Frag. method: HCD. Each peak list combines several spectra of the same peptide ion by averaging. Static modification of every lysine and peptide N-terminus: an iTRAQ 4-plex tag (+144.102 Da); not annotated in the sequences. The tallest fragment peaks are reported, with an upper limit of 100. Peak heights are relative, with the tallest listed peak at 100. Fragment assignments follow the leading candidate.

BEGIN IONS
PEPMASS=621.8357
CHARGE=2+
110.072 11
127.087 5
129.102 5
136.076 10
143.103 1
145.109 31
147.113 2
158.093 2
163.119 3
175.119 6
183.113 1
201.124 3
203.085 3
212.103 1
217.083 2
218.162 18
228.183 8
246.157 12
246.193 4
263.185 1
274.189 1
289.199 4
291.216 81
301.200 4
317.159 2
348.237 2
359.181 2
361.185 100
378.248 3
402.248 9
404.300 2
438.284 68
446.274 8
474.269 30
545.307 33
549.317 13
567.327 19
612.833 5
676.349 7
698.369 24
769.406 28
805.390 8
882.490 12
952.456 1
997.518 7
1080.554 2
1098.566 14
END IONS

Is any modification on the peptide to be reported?
No.

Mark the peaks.
intact tag 145.109, internal AM 203.085, a1 218.162, b1 246.157, y1-NH3 274.189, y1 291.216, b2 361.185, y2 438.284, a3 446.274, b3 474.269, b4 545.307, y3-H2O 549.317, y3 567.327, precursor-H2O²⁺ 612.833, b5 676.349, y4 698.369, y5 769.406, b6 805.390, y6 882.490, b7 952.456, y7 997.518

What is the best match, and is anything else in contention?
TDIAMEFK
How sure: secure, 99%

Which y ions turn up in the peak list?
y1, y2, y3, y4, y5, y6 and y7.

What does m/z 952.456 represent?
The ion at m/z 952.456 is b7, corresponding to the first 7 residues (TDIAMEF), charge 1+.